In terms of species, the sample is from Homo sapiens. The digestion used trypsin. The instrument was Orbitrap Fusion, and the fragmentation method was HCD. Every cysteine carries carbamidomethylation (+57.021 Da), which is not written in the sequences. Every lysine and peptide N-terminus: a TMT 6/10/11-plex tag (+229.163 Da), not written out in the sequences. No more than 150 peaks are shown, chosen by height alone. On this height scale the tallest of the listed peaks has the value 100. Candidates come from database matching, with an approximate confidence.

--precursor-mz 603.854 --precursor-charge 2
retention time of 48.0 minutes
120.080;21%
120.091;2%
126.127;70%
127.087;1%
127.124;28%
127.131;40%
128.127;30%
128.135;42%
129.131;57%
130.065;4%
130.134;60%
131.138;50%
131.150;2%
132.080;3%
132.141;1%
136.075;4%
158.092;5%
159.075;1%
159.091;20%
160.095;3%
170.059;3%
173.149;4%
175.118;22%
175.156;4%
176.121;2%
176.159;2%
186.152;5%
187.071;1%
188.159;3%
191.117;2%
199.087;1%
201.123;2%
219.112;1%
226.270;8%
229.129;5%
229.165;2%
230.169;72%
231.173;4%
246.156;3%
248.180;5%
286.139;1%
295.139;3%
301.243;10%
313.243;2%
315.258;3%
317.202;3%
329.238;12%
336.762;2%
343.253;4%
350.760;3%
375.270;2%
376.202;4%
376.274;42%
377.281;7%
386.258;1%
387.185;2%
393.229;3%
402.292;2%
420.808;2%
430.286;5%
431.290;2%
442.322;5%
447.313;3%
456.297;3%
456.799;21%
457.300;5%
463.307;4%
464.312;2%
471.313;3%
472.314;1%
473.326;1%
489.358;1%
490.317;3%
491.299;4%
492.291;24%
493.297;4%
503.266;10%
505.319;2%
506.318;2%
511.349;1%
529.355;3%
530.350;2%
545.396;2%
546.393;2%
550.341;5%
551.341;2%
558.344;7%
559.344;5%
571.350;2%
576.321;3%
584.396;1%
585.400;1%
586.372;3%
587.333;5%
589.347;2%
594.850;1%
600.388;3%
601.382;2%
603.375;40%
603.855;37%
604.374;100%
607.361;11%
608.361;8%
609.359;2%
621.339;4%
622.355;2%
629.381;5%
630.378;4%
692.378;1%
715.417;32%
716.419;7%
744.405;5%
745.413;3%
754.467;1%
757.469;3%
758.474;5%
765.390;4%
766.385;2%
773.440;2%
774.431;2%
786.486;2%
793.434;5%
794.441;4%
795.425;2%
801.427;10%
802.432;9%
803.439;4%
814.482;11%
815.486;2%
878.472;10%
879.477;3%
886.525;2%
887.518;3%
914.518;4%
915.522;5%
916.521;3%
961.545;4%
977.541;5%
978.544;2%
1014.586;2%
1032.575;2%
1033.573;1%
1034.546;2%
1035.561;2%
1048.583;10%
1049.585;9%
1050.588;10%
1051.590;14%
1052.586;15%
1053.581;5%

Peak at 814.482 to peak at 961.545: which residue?
Gap: 147.063 | Match: phenylalanine (F) | Residue mass: 147.068

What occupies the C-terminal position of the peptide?
That is arginine (R).

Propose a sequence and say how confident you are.
VLSADVFAR, 99%

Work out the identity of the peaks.
F immonium (120.08) | tag reporter (126.13) | tag reporter (127.12) | tag reporter (127.13) | tag reporter (128.13) | tag reporter (128.14) | tag reporter (129.13) | tag reporter (130.13) | tag reporter (131.14) | tag reporter (131.15) | tag reporter M+1 (132.14) | y1-17 (158.09) | y1 (175.12) | y1 M+1 (176.12) | y2-17 (229.13) | intact tag (230.17) | intact tag M+1 (231.17) | y2 (246.16) | ADV internal (286.14) | a1 (301.24) | b1 (329.24) | y3-17 (376.20) | LSAD internal (387.19) | y3 (393.23) | b2 (442.32) | y4 (492.29) | y4 M+1 (493.30) | b3-18 (511.35) | b3 (529.36) | precursor-18^2 (594.85) | b4 (600.39) | precursor^2 (603.86) | b5 (715.42) | b5 M+1 (716.42) | y7 (765.39) | a6 (786.49) | b6 (814.48) | b6 M+1 (815.49) | y8 (878.47) | y8 M+1 (879.48) | b7 (961.55) | b8-18 (1014.59) | b8 (1032.58) | b8 M+1 (1033.57)

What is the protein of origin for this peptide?
Methionine--tRNA ligase, cytoplasmic (MARS1, P56192), residues 288 to 296.